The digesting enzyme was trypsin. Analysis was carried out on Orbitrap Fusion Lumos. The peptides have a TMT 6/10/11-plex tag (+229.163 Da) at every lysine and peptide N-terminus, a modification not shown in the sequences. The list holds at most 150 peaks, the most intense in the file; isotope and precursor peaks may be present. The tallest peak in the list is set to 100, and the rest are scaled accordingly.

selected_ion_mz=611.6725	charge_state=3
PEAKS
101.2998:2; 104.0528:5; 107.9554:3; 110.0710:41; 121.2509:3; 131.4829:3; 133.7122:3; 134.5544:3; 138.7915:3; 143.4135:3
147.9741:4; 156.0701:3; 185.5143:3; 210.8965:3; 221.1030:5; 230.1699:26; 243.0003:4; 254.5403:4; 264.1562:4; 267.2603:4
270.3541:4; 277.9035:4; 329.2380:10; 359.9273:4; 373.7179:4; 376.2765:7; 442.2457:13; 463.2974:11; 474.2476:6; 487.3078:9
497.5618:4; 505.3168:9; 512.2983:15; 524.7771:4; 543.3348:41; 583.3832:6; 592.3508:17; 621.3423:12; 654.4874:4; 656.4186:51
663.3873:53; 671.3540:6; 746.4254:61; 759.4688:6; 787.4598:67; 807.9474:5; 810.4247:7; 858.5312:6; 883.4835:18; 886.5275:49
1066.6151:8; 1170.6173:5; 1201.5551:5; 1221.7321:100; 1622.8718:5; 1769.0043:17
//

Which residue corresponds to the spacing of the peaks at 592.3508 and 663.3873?
The spacing of 71.0365 matches alanine (A), whose residue mass is 71.0371.

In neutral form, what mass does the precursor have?
1831.996 Da, obtained as 3 × (m/z − 1.00728).

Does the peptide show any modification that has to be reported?
Yes. Modification list: oxidation on M8.

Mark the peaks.
505.3168: y(2) +KE | 592.3508: y(3) +S | 663.3873: y(4) +A | 810.4247: y(5) +M[+15.9949] | 474.2476: y(6)^2 +H | 329.2380: b(1) +V | 543.3348: b(3) +VD | 656.4186: b(4) +L | 787.4598: b(5) +M | 886.5275: b(6) +V | 512.2983: b(7)^2 +H | 1170.6173: b(8) +M[+15.9949] | 487.3078: y(2)-H2O | 746.4254: y(5)-CH4SO | 883.4835: y(6)-CH4SO | 442.2457: y(6)-CH4SO^2 | 759.4688: a(5) | 858.5312: a(6) | 104.0528: M immonium | 110.0710: H immonium | 230.1699: intact tag

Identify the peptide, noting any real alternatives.
VVDLMVHM[+15.9949]ASKE, probability 99%